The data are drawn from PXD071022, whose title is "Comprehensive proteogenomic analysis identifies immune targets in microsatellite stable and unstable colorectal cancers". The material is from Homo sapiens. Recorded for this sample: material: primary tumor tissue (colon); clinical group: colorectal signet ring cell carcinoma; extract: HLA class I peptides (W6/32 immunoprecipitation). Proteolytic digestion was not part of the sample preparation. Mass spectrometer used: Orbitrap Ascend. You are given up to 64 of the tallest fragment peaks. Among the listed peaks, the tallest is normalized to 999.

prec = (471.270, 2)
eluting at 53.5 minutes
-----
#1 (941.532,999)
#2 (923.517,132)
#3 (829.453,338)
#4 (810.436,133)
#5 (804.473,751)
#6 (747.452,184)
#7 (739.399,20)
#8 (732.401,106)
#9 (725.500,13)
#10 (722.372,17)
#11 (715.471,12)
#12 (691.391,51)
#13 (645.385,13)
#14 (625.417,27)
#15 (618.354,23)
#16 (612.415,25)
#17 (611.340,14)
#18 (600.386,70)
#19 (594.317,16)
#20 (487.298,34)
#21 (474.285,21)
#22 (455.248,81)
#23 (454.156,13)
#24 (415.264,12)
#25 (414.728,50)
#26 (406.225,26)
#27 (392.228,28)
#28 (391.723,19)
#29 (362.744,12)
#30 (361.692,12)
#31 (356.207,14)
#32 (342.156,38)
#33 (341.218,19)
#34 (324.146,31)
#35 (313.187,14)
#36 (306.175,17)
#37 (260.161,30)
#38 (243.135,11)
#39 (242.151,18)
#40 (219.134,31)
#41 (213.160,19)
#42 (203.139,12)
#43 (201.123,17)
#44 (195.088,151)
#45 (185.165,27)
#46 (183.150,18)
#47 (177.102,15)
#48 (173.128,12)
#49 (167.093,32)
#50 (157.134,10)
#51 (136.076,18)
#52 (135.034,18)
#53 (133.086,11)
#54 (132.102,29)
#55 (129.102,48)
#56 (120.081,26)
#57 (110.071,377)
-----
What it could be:
1. HGFLRQAL (prob. 0.99)
PTMs: none; Molecular formula: C43H68N14O10; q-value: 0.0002; Organism: Homo sapiens; Neutral mass: 940.525 Da; Order taken from the database: none
Peak labels: y1 = 132.102, y2 = 203.139, y4 = 487.298, y5 = 600.386, y6 = 747.452, y7 = 804.473, b2 = 195.088, b3 = 342.156, b5 = 611.340, b5 2+ = 306.175, b6 = 739.399, b7 = 810.436, y3-H2O = 313.187, b3-H2O = 324.146, b5-NH3 = 594.317, b6-NH3 = 722.372, b6-NH3 2+ = 361.692, a2 = 167.093, precursor = 941.532, internal RQA = 356.207, internal GFLR = 474.285, H immonium = 110.071, F immonium = 120.081